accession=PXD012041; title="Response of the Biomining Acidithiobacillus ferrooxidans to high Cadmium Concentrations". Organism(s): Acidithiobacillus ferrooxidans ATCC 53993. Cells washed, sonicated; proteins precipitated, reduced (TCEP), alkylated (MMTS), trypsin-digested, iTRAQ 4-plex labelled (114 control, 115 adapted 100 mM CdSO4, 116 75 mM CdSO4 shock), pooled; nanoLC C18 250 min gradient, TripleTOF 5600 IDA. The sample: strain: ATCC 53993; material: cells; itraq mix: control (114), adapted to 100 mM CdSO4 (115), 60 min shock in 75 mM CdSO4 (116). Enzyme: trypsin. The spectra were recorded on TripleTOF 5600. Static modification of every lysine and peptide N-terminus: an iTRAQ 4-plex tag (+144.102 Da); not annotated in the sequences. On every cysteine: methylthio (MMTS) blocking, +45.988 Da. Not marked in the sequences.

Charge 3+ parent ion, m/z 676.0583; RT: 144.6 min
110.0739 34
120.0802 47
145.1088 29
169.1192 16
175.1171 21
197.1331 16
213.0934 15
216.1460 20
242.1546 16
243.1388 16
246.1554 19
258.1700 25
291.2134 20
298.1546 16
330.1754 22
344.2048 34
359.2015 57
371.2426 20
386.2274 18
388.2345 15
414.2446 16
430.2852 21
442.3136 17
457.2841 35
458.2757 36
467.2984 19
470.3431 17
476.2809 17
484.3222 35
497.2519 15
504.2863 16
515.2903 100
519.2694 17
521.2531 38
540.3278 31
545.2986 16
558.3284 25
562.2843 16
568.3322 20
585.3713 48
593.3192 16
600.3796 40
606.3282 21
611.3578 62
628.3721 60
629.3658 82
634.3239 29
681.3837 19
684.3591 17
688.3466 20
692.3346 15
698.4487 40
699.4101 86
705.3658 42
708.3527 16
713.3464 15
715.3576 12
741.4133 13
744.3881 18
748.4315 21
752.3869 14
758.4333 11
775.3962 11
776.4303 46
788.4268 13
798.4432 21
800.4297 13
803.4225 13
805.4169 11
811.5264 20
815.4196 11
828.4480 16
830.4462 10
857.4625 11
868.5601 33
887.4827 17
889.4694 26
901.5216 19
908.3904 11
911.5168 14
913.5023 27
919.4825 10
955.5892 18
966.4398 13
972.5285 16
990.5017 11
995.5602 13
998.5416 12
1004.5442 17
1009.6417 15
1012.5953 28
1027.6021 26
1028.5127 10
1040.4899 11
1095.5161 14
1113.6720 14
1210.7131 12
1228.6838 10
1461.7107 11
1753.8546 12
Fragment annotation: 175.1171 -> y1+ | 484.3222 -> y4+ | 585.3713 -> y5+ | 698.4487 -> y6+ | 811.5264 -> y7+ | 868.5601 -> y8+ | 955.5892 -> y9+ | 1012.5953 -> y10+ | 1113.6720 -> y11+ | 1228.6838 -> y12+ | 359.2015 -> b2+ | 458.2757 -> b3+ | 515.2903 -> b4+ | 628.3721 -> b5+ | 699.4101 -> b6+ | 913.5023 -> b8+ | 467.2984 -> y4-NH3+ | 568.3322 -> y5-NH3+ | 606.3282 -> y12-NH3++ | 776.4303 -> y16-NH3++ | 430.2852 -> a3+ | 600.3796 -> a5+ | 145.1088 -> cleaved tag
Candidates:
#1 VDVGIAVDTGSGLITPVLR 99%
PTMs: only the fixed ones
Calculated mass: 2025.1592 Da
Precursor error: -3.0 ppm
Order taken from the database: V1-D2, P16-L18